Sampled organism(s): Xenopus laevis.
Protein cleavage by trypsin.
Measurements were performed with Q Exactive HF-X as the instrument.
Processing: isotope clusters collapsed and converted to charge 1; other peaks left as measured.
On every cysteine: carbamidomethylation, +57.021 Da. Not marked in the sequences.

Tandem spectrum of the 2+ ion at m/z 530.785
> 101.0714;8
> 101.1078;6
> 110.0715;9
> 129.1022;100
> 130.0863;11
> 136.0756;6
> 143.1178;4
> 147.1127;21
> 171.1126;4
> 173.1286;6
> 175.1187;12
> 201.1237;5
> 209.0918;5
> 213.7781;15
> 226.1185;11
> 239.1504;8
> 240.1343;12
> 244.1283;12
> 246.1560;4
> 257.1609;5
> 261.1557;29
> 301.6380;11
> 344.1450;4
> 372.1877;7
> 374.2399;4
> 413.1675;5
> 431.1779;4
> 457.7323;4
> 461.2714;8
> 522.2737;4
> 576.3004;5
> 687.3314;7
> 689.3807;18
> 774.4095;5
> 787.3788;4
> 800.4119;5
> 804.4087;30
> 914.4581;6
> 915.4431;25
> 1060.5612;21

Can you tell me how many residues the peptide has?
9 amino acid residues.

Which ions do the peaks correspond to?
immonium Q = 101.0714; a1 = 101.1078; y1-H2O = 129.1022; y1-NH3 = 130.0863; y1 = 147.1127; int SI-CO = 173.1286; int SI = 201.1237; b2-H2O = 239.1504; b2-NH3 = 240.1343; y2-NH3 = 244.1283; b2 = 257.1609; y2 = 261.1557; int N[+0.9840]LD = 344.1450; b3 = 372.1877; y3 = 374.2399; int N[+0.9840]LDS = 431.1779; b8²⁺ = 457.7323; y4 = 461.2714; parent-NH3²⁺ = 522.2737; y5 = 576.3004; b6 = 687.3314; y6 = 689.3807; y7-NH3 = 787.3788; b7 = 800.4119; y7 = 804.4087; b8 = 914.4581; y8-NH3 = 915.4431; parent = 1060.5612

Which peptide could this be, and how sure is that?
KQN[+0.9840]LDSINK, probability 99%

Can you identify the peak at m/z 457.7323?
For m/z 457.7323, the assignment is b8²⁺: the first 8 residues (KQNLDSIN), charge 2+.

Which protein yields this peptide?
MGC86518 protein (serpinf2.S, Q66IN0), residues 445 to 453; number of other genes with the same peptide: 1.

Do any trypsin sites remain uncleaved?
The chain stayed uncut after K1, which makes 1.